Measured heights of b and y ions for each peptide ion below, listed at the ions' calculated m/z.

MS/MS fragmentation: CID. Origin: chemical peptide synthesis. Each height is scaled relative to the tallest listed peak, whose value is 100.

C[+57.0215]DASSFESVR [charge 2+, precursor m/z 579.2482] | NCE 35
175.119	14	y1
274.187	6	y2
276.065	44	b2
319.169	2	y5++
347.102	64	b3
361.219	33	y3
406.201	4	y7++
434.134	21	b4
490.262	35	y4
499.233	1	y9++
637.330	53	y5
668.234	8	b6
724.362	90	y6
797.277	8	b7
811.394	100	y7
882.432	80	y8
884.309	6	b8
983.378	5	b9
997.458	6	y9

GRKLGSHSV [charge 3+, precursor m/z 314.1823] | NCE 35
118.086	11	y1
205.118	27	y2
214.130	13	b2
215.108	7	y4++
228.158	18	b4++
243.619	1	y5++
256.669	2	b5++
300.161	15	y6++
300.185	15	b6++
342.177	19	y3
342.225	19	b3
364.208	21	y7++
368.714	100	b7++
412.230	78	b8++
429.209	1	y4
442.259	6	y8++
455.309	1	b4
486.231	12	y5
512.330	1	b5
599.315	2	y6
599.362	2	b6

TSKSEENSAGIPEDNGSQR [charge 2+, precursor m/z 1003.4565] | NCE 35
317.182	1	b3
390.210	1	y3
404.214	1	b4
447.231	1	y4
467.709	1	b9++
496.220	1	b10++
533.257	1	b5
561.274	15	y5
572.273	1	y11++
601.288	1	b12++
662.299	3	b6
676.301	5	y6
776.342	3	b7
801.853	1	y15++
805.344	1	y7
845.369	1	y16++
852.371	1	b17++
863.374	2	b8
902.396	100	y8
909.417	7	y17++
916.401	6	b18++
934.411	5	b9
952.933	1	y18++
991.433	2	b10
1015.480	4	y9
1072.502	13	y10
1104.517	42	b11
1143.539	7	y11
1201.570	1	b12
1230.571	4	y12
1330.612	3	b13
1344.614	5	y13
1445.639	9	b14
1473.656	3	y14
1559.682	1	b15
1602.699	1	y15
1616.703	1	b16
1689.731	4	y16
1703.735	1	b17
1831.794	1	b18

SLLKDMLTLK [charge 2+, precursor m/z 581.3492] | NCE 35
201.123	19	b2
260.197	6	y2
279.168	1	b5++
314.207	7	b3
360.702	1	y6++
361.245	13	y3
401.231	1	b7++
424.749	14	y7++
442.302	4	b4
451.754	4	b8++
474.329	6	y4
481.291	100	y8++
508.296	1	b9++
537.833	11	y9++
557.329	21	b5
605.369	32	y5
688.370	4	b6
720.396	94	y6
801.454	11	b7
848.491	78	y7
902.502	16	b8
961.575	48	y8
1015.586	18	b9
1074.659	1	y9